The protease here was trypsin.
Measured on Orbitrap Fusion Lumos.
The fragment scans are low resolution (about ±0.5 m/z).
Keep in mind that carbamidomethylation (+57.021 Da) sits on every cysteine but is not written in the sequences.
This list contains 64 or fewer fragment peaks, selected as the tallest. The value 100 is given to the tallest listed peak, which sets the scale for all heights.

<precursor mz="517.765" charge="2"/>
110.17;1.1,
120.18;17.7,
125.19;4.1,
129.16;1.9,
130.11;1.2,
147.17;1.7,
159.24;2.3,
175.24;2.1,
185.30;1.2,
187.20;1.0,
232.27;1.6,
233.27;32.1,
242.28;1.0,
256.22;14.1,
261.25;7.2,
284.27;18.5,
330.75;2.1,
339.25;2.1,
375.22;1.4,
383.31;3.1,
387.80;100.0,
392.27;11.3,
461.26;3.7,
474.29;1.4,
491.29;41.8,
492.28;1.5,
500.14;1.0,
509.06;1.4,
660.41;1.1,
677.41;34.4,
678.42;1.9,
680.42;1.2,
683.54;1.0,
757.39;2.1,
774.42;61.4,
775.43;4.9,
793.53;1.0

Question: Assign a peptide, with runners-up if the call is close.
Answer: LFPWVCGR, very strong, 99%

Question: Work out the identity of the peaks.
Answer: 120.18 [immonium F]; 159.24 [immonium W]; 175.24 [y(1)]; 232.27 [y(2)]; 233.27 [a(2)]; 261.25 [b(2)]; 339.25 [y(5)++]; 387.80 [y(6)++]; 392.27 [y(3)]; 461.26 [y(7)++]; 491.29 [y(4)]; 492.28 [y(4) 13C]; 677.41 [y(5)]; 678.42 [y(5) 13C]; 757.39 [y(6)-NH3]; 774.42 [y(6)]

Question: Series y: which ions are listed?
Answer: y1, y2, y3, y4, y5, y6 and y7.

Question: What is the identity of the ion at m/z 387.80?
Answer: You are looking at y(6)++ at m/z 387.80, which corresponds to the last 6 residues (PWVCGR), charge 2+.